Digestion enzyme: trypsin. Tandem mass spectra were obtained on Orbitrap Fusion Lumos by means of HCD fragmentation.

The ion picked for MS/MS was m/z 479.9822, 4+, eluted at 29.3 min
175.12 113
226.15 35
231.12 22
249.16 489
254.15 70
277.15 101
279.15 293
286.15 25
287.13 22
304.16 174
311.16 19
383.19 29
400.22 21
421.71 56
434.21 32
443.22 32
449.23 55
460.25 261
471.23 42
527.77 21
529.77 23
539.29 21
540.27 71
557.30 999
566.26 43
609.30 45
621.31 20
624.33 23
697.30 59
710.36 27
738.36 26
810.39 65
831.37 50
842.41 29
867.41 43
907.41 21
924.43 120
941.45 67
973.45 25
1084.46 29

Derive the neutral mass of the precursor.
1915.900 Da = 4 × (m/z − 1.00728).

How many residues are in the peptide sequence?
Residues: 16.

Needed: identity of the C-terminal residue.
Arginine (R)

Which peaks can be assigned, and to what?
175.12 [y1], 304.16 [y2], 460.25 [y3], 557.30 [y4], 279.15 [y4++], 831.37 [y7], 277.15 [b2], 842.41 [b7], 421.71 [b7++], 973.45 [b8], 286.15 [y2-H2O], 287.13 [y2-NH3], 443.22 [y3-NH3], 539.29 [y4-H2O], 540.27 [y4-NH3], 710.36 [b6-H2O], 249.16 [a2], 226.15 [int PK(fo)-CO], 254.15 [int PK(fo)], 383.19 [int PK(fo)E]

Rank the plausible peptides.
YIADKHNMLGGC(cam)PK(fo)ER
Confidence: probable

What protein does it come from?
Glutathione S-transferase class-mu 26 kDa isozyme (P08515, Schistosoma japonicum), residues 74 to 89.